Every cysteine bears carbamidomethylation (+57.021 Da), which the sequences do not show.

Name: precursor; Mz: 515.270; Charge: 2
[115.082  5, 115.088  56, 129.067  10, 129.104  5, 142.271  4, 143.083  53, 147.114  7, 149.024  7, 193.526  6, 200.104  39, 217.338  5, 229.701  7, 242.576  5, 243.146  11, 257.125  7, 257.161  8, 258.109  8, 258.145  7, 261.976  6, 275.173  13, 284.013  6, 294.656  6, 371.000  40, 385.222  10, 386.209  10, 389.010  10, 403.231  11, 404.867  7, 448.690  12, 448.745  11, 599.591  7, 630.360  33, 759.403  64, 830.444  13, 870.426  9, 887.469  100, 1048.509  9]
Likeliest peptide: AAGAENIQQK
Confidence in the match: confident
Competing matches: n/a
Modified residues: none
Molecular formula: C42H72N14O16
Monoisotopic mass: 1028.5251 Da
Explained intensity: 74%
Protein match: Sister chromatid cohesion protein PDS5 homolog A (PDS5A, Q29RF7)
Measured neutral mass: 1028.525 Da
Residues the ladder does not order: N6-I7
Explained peaks: 887.469 y8 | 759.403 y6 | 115.088 a2 | 143.083 b2 | 200.104 b3 | 630.360 y5 | 275.173 y2 | 830.444 y7 | 403.231 y3 | 129.067 int. AG | 386.209 y3-NH3 | 385.222 y3-H2O | 870.426 y8-NH3 | 258.109 int. GAE | 257.161 y2-H2O | 147.114 y1 | 257.125 int. QQ | 258.145 y2-NH3 | 129.104 y1-H2O

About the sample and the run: The sample was taken from Homo sapiens. These are HCD spectra.